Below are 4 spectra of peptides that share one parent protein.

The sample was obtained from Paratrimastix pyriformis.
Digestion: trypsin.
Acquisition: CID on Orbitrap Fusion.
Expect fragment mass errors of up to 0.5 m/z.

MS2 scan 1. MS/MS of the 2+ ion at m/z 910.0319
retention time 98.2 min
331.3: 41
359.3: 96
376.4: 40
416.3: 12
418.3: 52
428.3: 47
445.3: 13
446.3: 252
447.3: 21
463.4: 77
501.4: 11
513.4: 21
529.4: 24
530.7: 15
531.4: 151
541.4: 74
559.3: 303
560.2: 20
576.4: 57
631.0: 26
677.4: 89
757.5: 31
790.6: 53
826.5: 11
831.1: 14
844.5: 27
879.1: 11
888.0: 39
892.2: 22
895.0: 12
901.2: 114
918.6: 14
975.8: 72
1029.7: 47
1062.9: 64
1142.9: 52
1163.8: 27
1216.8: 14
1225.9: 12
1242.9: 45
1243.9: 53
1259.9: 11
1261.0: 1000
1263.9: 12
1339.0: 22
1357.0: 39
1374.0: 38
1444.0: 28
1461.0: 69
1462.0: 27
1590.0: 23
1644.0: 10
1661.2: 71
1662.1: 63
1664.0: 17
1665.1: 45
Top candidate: [+229.1629]-ESIPTSGQLTLSK[+229.1629]
Assignment confidence: firm
Annotated peaks:
m/z 376.4: y1
m/z 463.4: y2
m/z 576.4: y3
m/z 677.4: y4
m/z 790.6: y5
m/z 975.8: y7
m/z 1062.9: y8
m/z 1163.8: y9
m/z 1261.0: y10
m/z 631.0: y10++
m/z 1374.0: y11
m/z 1461.0: y12
m/z 359.3: b1
m/z 446.3: b2
m/z 559.3: b3
m/z 757.5: b5
m/z 844.5: b6
m/z 1029.7: b8
m/z 1142.9: b9
m/z 1242.9: y10-H2O
m/z 428.3: b2-H2O
m/z 541.4: b3-H2O
m/z 826.5: b6-H2O
m/z 1339.0: b11-H2O
m/z 331.3: a1
m/z 418.3: a2
m/z 531.4: a3
m/z 901.2: precursor-H2O++
m/z 447.3: b2 isotope
m/z 560.2: b3 isotope
m/z 1462.0: y12 isotope

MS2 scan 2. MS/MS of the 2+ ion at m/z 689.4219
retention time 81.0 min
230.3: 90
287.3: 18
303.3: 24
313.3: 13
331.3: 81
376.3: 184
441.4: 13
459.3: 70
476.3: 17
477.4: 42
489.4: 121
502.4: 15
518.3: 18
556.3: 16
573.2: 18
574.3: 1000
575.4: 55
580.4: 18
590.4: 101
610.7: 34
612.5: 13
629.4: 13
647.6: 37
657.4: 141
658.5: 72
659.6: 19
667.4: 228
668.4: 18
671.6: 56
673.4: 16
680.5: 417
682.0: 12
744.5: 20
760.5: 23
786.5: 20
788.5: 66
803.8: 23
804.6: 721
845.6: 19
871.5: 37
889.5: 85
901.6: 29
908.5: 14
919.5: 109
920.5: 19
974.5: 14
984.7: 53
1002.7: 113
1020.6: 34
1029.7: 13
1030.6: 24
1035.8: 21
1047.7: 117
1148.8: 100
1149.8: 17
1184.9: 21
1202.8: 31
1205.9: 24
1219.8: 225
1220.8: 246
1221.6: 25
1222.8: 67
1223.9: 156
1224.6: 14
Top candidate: [+229.1629]-TQDITTLK[+229.1629]
Assignment confidence: firm
Annotated peaks:
m/z 376.3: y1
m/z 489.4: y2
m/z 590.4: y3
m/z 804.6: y5
m/z 919.5: y6
m/z 1047.7: y7
m/z 331.3: b1
m/z 459.3: b2
m/z 574.3: b3
m/z 788.5: b5
m/z 889.5: b6
m/z 1002.7: b7
m/z 786.5: y5-H2O
m/z 901.6: y6-H2O
m/z 1030.6: y7-NH3
m/z 871.5: b6-H2O
m/z 984.7: b7-H2O
m/z 303.3: a1
m/z 760.5: a5
m/z 680.5: precursor-H2O++
m/z 575.4: b3 isotope
m/z 920.5: y6 isotope

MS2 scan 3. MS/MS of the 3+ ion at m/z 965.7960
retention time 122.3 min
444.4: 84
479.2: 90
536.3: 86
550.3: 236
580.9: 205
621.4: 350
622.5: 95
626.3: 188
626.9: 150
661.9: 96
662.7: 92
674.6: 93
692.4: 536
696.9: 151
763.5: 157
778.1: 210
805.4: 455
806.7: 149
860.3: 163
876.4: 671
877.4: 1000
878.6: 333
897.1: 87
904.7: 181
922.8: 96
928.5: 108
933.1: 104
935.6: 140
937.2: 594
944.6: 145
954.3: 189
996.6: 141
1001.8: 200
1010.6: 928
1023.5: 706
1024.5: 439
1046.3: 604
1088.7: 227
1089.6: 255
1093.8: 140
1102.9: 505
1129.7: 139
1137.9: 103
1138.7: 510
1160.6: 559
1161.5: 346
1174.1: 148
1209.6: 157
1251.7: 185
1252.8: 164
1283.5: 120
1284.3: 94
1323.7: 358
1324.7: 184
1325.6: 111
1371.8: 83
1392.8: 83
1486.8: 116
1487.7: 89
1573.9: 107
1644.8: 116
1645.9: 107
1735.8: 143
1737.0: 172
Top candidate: [+229.1629]-TLSMTNPNYGTYYHFALAAASC[+57.0215]GR
Assignment confidence: firm
Annotated peaks:
m/z 479.2: y4
m/z 550.3: y5
m/z 621.4: y6
m/z 692.4: y7
m/z 805.4: y8
m/z 876.4: y9
m/z 1023.5: y10
m/z 1160.6: y11
m/z 580.9: y11++
m/z 1323.7: y12
m/z 1486.8: y13
m/z 1644.8: y15
m/z 904.7: y16++
m/z 1283.5: y23++
m/z 444.4: b2
m/z 763.5: b5
m/z 877.4: b6
m/z 1088.7: b8
m/z 1251.7: b9
m/z 1735.8: b13
m/z 937.2: b14++
m/z 1046.3: b16++
m/z 1102.9: b17++
m/z 1209.6: b20++
m/z 1392.8: b11-NH3
m/z 778.1: b12-H2O++
m/z 622.5: y6 isotope
m/z 878.6: b6 isotope
m/z 1024.5: y10 isotope
m/z 1161.5: y11 isotope
m/z 1324.7: y12 isotope
m/z 1487.7: y13 isotope
m/z 1645.9: y15 isotope
m/z 1737.0: b13 isotope

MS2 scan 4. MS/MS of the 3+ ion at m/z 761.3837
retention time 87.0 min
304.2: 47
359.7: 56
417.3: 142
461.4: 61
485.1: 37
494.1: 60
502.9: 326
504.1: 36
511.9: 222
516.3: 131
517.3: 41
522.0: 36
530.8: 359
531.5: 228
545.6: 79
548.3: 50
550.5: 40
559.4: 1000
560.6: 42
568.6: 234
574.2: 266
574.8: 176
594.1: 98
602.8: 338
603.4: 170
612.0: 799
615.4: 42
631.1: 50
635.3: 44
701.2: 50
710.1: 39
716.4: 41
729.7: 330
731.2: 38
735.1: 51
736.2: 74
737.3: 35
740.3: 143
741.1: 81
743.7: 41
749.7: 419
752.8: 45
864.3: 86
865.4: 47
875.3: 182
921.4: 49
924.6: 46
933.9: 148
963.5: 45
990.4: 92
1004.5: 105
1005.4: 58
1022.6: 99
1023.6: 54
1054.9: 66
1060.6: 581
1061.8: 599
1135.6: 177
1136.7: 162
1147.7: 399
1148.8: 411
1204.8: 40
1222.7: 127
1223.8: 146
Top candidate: [+229.1629]-GTC[+57.0215]STQGTLSPSC[+57.0215]TVVLER
Assignment confidence: firm
Annotated peaks:
m/z 304.2: y2
m/z 417.3: y3
m/z 516.3: y4
m/z 615.4: y5
m/z 716.4: y6
m/z 963.5: y8
m/z 1060.6: y9
m/z 530.8: y9++
m/z 1147.7: y10
m/z 574.2: y10++
m/z 631.1: y11++
m/z 710.1: y13++
m/z 548.3: b3
m/z 635.3: b4
m/z 921.4: b7
m/z 1022.6: b8
m/z 511.9: b8++
m/z 1135.6: b9
m/z 568.6: b9++
m/z 1222.7: b10
m/z 612.0: b10++
m/z 933.9: b16++
m/z 1004.5: b8-H2O
m/z 559.4: b9-H2O++
m/z 602.8: b10-H2O++
m/z 924.6: b16-H2O++
m/z 517.3: y4 isotope
m/z 1023.6: b8 isotope

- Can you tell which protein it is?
  Tenascin (PAPYR_951, A0ABQ8UT77).